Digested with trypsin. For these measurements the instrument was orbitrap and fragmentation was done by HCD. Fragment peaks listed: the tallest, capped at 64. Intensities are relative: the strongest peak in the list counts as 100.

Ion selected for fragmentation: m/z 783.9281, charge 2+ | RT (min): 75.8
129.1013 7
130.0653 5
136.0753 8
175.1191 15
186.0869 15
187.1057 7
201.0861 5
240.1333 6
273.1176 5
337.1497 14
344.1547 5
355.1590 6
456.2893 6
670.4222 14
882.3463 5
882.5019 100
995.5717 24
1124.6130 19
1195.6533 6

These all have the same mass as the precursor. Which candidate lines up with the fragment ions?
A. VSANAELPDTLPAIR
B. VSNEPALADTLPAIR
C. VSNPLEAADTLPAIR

The answer is A.

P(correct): 0.99
Identified fragments:
175.1191,y1
456.2893,y4
670.4222,y6
882.5019,y8
995.5717,y9
1124.6130,y10
1195.6533,y11
187.1057,b2
240.1333,b3-H2O
355.1590,b4-NH3
186.0869,int. AN
201.0861,int. AE
273.1176,int. SAN
344.1547,int. SANA